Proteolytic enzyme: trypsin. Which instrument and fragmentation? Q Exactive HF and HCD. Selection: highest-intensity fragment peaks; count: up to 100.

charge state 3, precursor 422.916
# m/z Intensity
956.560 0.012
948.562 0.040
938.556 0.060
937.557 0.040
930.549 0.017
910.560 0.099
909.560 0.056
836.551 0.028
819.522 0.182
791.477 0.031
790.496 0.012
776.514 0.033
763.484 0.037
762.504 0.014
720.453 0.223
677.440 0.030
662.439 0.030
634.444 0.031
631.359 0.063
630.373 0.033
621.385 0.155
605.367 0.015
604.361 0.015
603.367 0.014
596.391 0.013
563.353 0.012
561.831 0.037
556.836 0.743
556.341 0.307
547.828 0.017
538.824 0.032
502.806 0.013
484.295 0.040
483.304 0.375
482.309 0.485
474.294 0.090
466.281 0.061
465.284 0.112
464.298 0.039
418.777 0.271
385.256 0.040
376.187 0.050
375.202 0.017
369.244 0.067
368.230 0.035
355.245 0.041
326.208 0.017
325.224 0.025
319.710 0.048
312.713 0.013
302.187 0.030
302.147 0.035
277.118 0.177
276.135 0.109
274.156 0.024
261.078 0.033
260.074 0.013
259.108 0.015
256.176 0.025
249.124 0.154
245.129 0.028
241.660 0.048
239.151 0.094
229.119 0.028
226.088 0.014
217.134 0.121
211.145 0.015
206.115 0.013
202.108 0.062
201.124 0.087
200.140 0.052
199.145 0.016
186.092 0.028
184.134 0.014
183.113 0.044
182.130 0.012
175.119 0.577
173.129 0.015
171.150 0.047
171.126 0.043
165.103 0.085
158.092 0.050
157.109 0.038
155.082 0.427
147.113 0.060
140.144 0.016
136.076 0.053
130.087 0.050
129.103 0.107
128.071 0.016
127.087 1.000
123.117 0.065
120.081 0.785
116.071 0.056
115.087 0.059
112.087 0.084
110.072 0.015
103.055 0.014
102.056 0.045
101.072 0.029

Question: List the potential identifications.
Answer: GPFQ[Deamidated]VVRPPLR (prob. 0.99)

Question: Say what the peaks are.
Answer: y1 +R 175.119, y3 +PL 385.256, y4 +P 482.309, y4++ 241.660, y5++ +R 319.710, y6++ +V 369.244, y7 +V 836.551, y7++ 418.777, y8++ +Q[Deamidated] 483.304, y9++ +F 556.836, y10++ +P 605.367, b2 +GP 155.082, b3 +F 302.147, y1-H2O 157.109, y1-NH3 158.092, y3-NH3 368.230, y4-H2O 464.298, y4-NH3 465.284, y5-NH3 621.385, y6-NH3 720.453, y7-NH3 819.522, y8-NH3 948.562, a2 127.087, a3 274.156, internal VV-CO 171.150, internal VV 199.145, internal Q[Deamidated]V-CO 201.124, internal PL 211.145, internal PF-CO 217.134, internal Q[Deamidated]V 229.119, internal PF 245.129, internal FQ[Deamidated]-CO 249.124, internal VR 256.176, internal FQ[Deamidated] 277.118, internal VVR 355.245, internal FQ[Deamidated]V 376.187, immonium R-NH3 112.087, immonium F 120.081

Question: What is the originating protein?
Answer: 12S seed storage protein CRC (CRC, Q96318), residues 306 to 316; it is shared, with other genes numbering 1.

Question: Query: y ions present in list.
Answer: y1, y3, y4, y5, y6, y7, y8, y9 and y10.